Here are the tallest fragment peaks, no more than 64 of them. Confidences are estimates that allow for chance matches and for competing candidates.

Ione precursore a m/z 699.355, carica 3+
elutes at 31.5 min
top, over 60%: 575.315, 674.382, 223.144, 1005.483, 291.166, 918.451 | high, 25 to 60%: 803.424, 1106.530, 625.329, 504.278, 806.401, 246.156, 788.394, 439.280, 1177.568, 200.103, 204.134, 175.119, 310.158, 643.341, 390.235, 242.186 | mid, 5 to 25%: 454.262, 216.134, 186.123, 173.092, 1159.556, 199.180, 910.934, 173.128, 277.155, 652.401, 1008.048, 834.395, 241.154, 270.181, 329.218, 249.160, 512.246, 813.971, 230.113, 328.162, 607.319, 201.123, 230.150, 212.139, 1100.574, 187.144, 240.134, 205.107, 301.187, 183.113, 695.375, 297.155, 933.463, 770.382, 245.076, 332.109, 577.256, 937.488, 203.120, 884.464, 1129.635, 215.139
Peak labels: 575.315 is y6, 674.382 is y7, 1005.483 is y10, 291.166 is y3, 918.451 is y9, 803.424 is y8, 1106.530 is y11, 625.329 is b7-H2O, 504.278 is y5, 806.401 is b8, 788.394 is b8-H2O, 1177.568 is y12, 200.103 is b3, 204.134 is y2, 643.341 is b7, 390.235 is y4, 186.123 is y2-H2O, 173.092 is AT internal, 1159.556 is y12-H2O, 277.155 is IY internal, 249.160 is IY-CO internal, 512.246 is b6-H2O, 230.113 is QT internal, 328.162 is b4, 187.144 is TI-CO internal, 245.076 is N[Deamidated]E internal, 332.109 is SN[Deamidated]E internal, 215.139 is TI internal
Call: AGAQTTIYLATSN[Deamidated]EVANVSGK
Reliability: very strong, 99%
Modified residues: deamidation on N13; Monoisotopic mass: 2095.0433 Da; Explained intensity: 57%; Cleavages seen: 15 of 20; Measured neutral mass: 2095.043 Da; Residues whose order the peaks leave open: A1-A3, T5-I7, G20-K21

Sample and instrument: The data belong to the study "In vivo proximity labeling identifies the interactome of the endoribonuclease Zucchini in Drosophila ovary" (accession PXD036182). The sample was prepared from Drosophila melanogaster. Recorded for this sample: material: ovary; genotype: transgenic Zucchini-TurboID; treatment: bait: Zucchini-TurboID; extract: streptavidin-enriched biotinylated peptides. Proteins were cut into peptides with trypsin. Instrument and fragmentation method: Orbitrap Eclipse, HCD.